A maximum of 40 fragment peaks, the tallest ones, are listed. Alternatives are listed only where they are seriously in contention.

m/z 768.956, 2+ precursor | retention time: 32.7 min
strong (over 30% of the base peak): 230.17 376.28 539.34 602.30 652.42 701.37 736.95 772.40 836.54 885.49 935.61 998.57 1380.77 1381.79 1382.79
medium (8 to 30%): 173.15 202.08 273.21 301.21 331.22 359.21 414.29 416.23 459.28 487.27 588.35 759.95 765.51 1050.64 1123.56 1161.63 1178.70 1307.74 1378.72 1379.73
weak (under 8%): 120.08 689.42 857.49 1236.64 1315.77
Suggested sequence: (+229.16)-EGADVAIIYK(+229.16) 99%
Theoretical neutral mass: 1535.8965 Da | Matched intensity: 70% | Observed mass: 1535.897 Da | Residues whose order the peaks leave open: none
Annotation: {"tag ion": 230.17, "a1": 331.22, "b1": 359.21, "y1": 376.28, "b2": 416.23, "a3": 459.28, "b3": 487.27, "y2": 539.34, "b4": 602.30, "y3": 652.42, "b5": 701.37, "precursor-H2O++": 759.95, "y4": 765.51, "b6": 772.40, "y5": 836.54, "a7": 857.49, "b7": 885.49, "y6": 935.61, "b8": 998.57, "y7": 1050.64, "b9": 1161.63, "y9": 1178.70}

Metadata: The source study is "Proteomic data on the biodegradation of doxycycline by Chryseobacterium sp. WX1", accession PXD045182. This one is from Chryseobacterium sp. P567. Recorded for this sample: strain: WX1; material: cells; time: 24 h; medium: doxycycline degradation medium. Protease for the digest: trypsin. Data were collected with HCD fragmentation on Orbitrap Exploris 480.